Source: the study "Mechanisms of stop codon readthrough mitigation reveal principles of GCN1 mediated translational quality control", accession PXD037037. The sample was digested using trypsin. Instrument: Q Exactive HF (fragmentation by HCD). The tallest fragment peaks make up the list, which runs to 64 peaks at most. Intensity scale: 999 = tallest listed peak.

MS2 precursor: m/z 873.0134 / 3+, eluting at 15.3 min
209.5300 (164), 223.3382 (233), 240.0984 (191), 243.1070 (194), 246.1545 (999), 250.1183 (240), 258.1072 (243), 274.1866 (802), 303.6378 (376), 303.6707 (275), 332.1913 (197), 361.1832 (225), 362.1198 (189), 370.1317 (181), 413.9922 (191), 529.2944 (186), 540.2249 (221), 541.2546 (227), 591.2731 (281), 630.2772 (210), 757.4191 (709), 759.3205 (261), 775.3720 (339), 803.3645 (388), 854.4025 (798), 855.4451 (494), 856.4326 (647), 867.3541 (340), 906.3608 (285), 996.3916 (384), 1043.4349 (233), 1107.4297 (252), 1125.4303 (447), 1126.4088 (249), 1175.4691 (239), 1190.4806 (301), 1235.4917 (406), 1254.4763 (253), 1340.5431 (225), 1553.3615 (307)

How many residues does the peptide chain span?
Residues: 21.

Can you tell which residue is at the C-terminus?
The residue is arginine (R).

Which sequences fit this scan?
ESRQEEM(ox)NSQQEEEEM(ox)ETDAR
Estimated confidence: 0.99
Runners-up: nothing close

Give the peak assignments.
{"y2": 246.15, "y3": 361.18, "y5": 591.27, "b5": 630.28, "b6": 759.32, "y7": 867.35, "b7": 906.36, "y8": 996.39, "b9-CH4SO": 1043.43, "b9": 1107.43, "y9": 1125.43, "y10-CH4SO": 1190.48, "b10": 1235.49, "y10": 1254.48}